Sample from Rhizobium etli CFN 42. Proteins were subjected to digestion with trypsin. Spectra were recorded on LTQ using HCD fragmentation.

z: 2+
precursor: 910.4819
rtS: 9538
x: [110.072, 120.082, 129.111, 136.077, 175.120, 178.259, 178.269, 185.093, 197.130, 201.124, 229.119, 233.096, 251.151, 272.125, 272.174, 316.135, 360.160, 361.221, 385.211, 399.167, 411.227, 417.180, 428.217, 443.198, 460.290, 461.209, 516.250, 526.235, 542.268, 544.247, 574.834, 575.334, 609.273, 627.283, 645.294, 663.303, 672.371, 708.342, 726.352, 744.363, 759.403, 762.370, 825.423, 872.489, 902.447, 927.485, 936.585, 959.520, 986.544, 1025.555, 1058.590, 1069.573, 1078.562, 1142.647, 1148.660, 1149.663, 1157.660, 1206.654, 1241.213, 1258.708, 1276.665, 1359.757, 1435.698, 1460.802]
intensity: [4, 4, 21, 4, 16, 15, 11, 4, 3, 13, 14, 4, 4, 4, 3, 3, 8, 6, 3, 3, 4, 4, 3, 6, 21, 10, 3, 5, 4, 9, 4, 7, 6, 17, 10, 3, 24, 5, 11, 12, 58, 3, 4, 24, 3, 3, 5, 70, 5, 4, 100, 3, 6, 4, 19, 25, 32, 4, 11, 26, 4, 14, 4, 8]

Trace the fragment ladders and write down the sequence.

Given a precursor m/z of 910.4819 and a charge of 2+, the neutral mass equals 1818.949 Da.

For the y series, read from the C-terminus and start from water plus a proton (19.018):
y1 175.120: +156.102 = R
y3 361.221: +186.101 = maybe S + V; order not shown
y4 460.290: +99.069 = V
y6 672.371: +212.081 = maybe D + P; order not shown
y7 759.403: +87.032 = S
y8 872.489: +113.086 = L/I
y9 959.520: +87.031 = S
y10 1058.590: +99.070 = V
y11 1157.660: +99.070 = V
y12 1258.708: +101.048 = T
y13 1359.757: +101.049 = T
y14 1460.802: +101.045 = T
How far from the last y ion to MH+? 359.15 = an open gap

b series, reading in from the N-terminus, initial value a proton (1.007):
b2 229.119: +228.112 = maybe D + L/I, or E + V, or M + P; order not shown
b3 360.160: +131.041 = M
b4 461.209: +101.049 = T
b6 663.303: +202.094 = maybe A + M, or T + T; order not shown
b7 762.370: +99.067 = V

From these steps alone: [228.112 Da]MTTTVVSLS[212.081 Da]V[186.101 Da]R. I and L are not distinguished.

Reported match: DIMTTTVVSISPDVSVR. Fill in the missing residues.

- DI: calculated 228.111, observed 228.112
- PD: calculated 212.080, observed 212.081
- SV: calculated 186.100, observed 186.101
The whole peptide comes to 1818.940 Da, against 1818.949 measured.

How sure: 99%
Peaks accounted for: 175.12 y1; 185.09 int. SP; 201.12 a2; 229.12 b2; 233.10 int. MT; 360.16 b3; 361.22 y3; 385.21 int. SISP; 443.20 b4-H2O; 460.29 y4; 461.21 b4; 544.25 b5-H2O; 645.29 b6-H2O; 663.30 b6; 672.37 y6; 744.36 b7-H2O; 759.40 y7; 762.37 b7; 872.49 y8; 959.52 y9; 1058.59 y10; 1157.66 y11; 1258.71 y12; 1359.76 y13; 1460.80 y14